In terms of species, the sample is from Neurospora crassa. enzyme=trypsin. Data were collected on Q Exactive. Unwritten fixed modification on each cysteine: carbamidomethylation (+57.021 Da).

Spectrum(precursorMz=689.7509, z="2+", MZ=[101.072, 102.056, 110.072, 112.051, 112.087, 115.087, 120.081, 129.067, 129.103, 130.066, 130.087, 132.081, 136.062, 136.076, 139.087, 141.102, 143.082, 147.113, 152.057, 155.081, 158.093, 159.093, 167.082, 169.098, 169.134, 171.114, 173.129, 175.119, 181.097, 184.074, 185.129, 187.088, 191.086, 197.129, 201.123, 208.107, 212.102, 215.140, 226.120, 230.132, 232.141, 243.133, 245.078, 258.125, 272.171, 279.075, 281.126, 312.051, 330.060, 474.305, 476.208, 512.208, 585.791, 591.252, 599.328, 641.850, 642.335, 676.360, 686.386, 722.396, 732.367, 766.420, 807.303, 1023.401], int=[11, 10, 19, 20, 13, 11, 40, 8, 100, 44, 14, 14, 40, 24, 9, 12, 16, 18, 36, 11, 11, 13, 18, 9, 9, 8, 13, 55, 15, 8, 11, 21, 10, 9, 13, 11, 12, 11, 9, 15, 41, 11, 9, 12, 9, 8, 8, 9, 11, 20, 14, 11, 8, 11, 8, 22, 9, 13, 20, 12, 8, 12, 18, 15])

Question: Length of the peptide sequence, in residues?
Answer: A total of 11 residues.

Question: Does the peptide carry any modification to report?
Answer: Yes. What should be reported: phosphorylation on S3.

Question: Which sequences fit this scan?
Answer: AWS(ph)FSEDEDGR, 90%; alternatively AWSFS(ph)EDEDGR, 5%
The fragments leave the site open.

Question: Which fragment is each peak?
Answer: 175.119 -> y1; 232.141 -> y2; 476.208 -> y4; 807.303 -> y7; 258.125 -> b2; 158.093 -> y1-NH3; 1023.401 -> y9-H3PO4; 512.208 -> y9-H3PO4++; 230.132 -> a2; 102.056 -> imm(E); 112.087 -> imm(R-NH3); 120.081 -> imm(F); 159.093 -> imm(W)

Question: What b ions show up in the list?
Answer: b2.

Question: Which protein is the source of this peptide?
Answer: Transport protein USO1 (NCU03578, Q1K4S8), residues 506 to 516.